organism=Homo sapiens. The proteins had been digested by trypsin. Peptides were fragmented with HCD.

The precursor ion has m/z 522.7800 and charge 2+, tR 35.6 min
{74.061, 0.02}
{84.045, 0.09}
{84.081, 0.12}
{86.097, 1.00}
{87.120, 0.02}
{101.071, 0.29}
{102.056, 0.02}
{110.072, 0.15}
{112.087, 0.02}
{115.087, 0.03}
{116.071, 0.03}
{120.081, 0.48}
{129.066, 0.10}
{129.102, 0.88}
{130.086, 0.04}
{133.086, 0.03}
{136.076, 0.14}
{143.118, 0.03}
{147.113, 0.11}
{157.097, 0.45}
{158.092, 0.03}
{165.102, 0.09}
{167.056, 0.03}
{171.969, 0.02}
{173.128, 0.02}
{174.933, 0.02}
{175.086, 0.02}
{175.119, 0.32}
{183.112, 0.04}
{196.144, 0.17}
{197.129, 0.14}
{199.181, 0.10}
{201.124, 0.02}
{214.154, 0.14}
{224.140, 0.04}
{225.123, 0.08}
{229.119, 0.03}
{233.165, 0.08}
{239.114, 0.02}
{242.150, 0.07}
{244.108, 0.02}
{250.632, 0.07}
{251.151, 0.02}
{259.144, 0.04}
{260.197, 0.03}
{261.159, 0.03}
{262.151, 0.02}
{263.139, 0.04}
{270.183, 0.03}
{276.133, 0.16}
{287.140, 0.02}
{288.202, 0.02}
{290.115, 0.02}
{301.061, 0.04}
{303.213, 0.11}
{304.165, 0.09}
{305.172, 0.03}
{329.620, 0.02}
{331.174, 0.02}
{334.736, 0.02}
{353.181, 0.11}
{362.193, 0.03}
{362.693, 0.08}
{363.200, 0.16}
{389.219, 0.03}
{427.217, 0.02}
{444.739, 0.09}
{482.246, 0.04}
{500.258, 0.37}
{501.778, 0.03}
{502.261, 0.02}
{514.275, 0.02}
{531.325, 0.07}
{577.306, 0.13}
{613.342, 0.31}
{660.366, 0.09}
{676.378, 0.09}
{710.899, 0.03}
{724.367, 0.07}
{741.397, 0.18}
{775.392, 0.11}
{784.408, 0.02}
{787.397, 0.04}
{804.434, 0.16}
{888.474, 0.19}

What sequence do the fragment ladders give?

Taking the precursor at m/z 522.7800 with its charge of 2+, we get a neutral mass of 1043.545 Da.

Reading the y ions from the C-terminus, with water plus a proton (19.018) as the start:
y1 175.119: +156.101 = R
y2 262.151: +87.032 = S
y3 363.200: +101.049 = T
y4 500.258: +137.058 = H
y5 613.342: +113.084 = L/I
y6 741.397: +128.055 = Q
y7 888.474: +147.077 = F
Difference between MH+ and the last y ion: 156.08 = possibly G + V

Starting from a proton (1.007), the b series reads from the N-terminus:
b 157.097: +156.090 = possibly R, or G + V
b 304.165: +147.068 = F

What the steps support is [gap 156.090]FQLHTSR; they leave the rest open. L = Leu or Ile.

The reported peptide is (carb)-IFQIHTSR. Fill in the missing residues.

156.090: (carb)-I, 156.090 by calculation
Whole peptide: calculated 1043.551 Da, measured 1043.545.

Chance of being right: 0.90
Ion assignments:
| m/z | ion |
|---|---|
| 74.06 | imm. T |
| 84.05 | imm. Q-NH3 |
| 86.10 | imm. L/I |
| 101.07 | imm. Q |
| 110.07 | imm. H |
| 112.09 | imm. R-NH3 |
| 120.08 | imm. F |
| 129.10 | a1+ |
| 157.10 | b1+ |
| 158.09 | y1-NH3+ |
| 175.12 | y1+ |
| 214.15 | internal QI-CO |
| 239.11 | internal HT |
| 242.15 | internal QI |
| 250.63 | y4++ |
| 251.15 | internal IH |
| 262.15 | y2+ |
| 276.13 | internal FQ |
| 304.17 | b2+ |
| 362.69 | y6-NH3++ |
| 363.20 | y3+ |
| 389.22 | internal FQI |
| 427.22 | b7-NH3++ |
| 444.74 | y7++ |
| 482.25 | y4-H2O+ |
| 500.26 | y4+ |
| 613.34 | y5+ |
| 724.37 | y6-NH3+ |
| 741.40 | y6+ |
| 888.47 | y7+ |